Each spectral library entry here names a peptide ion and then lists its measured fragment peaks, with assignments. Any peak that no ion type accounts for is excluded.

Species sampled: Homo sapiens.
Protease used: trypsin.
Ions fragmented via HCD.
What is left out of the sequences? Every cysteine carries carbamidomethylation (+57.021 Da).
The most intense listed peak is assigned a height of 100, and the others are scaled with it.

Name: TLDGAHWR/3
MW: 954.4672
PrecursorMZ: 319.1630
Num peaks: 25
110.071 36 Imm-H
112.087 3 Imm-R-NH3
145.061 8 internal-DG-CO
159.092 3 Imm-W
173.056 19 internal-DG
175.119 34 y1
187.144 100 a2
209.104 5 internal-AH
215.139 5 b2
249.632 64 y3++
266.125 5 internal-GAH
285.151 15 y4++
313.661 41 y5++
324.145 3 internal-HW
344.171 5 y2-NH3
361.198 51 y2
362.168 10 y6-H2O++
362.663 18 y6-NH3++
371.175 38 y6++
381.151 6 internal-DGAH
498.257 28 y3
569.294 9 y4
626.315 20 y5
724.317 3 y6-NH3
741.342 20 y6
ID confidence: firm